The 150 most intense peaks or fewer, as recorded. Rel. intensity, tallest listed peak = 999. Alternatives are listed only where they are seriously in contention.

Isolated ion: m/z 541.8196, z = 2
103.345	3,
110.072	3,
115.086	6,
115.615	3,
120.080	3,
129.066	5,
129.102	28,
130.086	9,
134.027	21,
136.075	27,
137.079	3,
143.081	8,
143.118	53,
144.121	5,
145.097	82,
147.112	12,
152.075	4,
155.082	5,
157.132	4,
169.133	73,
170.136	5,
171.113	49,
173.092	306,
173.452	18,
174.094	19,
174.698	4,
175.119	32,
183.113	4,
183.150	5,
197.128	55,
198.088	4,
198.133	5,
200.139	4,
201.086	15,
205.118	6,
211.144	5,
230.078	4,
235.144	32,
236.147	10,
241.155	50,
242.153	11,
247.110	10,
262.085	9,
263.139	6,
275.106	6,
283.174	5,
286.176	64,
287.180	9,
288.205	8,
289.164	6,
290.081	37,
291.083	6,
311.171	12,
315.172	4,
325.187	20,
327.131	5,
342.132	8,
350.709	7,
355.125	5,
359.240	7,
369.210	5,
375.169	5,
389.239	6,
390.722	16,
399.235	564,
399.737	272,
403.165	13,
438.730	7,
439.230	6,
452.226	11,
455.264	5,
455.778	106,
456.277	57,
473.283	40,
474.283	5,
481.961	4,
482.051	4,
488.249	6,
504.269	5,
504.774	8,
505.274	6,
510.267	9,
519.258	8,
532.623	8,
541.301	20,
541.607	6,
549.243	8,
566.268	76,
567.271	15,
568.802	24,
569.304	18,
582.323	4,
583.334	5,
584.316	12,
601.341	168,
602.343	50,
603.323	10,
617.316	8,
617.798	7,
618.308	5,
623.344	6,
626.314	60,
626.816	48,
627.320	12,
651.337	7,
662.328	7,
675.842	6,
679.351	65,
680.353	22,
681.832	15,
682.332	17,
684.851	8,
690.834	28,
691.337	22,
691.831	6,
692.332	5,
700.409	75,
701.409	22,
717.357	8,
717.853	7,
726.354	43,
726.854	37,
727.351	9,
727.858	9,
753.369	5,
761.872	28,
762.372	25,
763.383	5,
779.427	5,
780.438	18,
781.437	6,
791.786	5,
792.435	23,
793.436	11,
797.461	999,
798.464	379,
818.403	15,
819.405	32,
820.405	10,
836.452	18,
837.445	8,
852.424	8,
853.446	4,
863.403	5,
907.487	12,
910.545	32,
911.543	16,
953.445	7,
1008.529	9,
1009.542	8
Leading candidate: TAIPVQNALR 99%
Modifications: none; Monoisotopic mass: 1081.6244 Da; Error: +0.2 ppm; Cleavages seen: 8 of 9; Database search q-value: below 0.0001; Observed mass: 1081.625 Da
Fragment assignments: 797.461 y7; 399.235 y7(2+); 798.464 y7 iso1; 173.092 b2; 399.737 y7(2+) iso1; 601.341 y5; 455.778 y8(2+); 145.097 a2; 700.409 y6; 169.133 PV-CO internal; 286.176 b3; 456.277 y8(2+) iso1; 197.128 PV internal; 602.343 y5 iso1; 473.283 y4; 910.545 y8; 175.119 y1; 701.409 y6 iso1; 325.187 PVQ internal; 174.094 b2 iso1; 780.438 y7-NH3; 911.543 y8 iso1; 390.722 y7-NH3(2+); 584.316 y5-NH3; 287.180 b3 iso1; 510.267 PVQNA internal; 288.205 y2; 359.240 y3; 350.709 y6(2+); 781.437 y7-NH3 iso1; 439.230 PVQN internal; 211.144 IP internal; 170.136 PV-CO internal iso1; 183.150 IP-CO internal; 474.283 y4 iso1; 155.082 b2-H2O; 198.133 PV internal iso1

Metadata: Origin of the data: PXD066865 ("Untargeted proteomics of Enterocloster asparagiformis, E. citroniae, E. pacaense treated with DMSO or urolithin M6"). Protein digestion was performed with trypsin. Instrument | Orbitrap Fusion.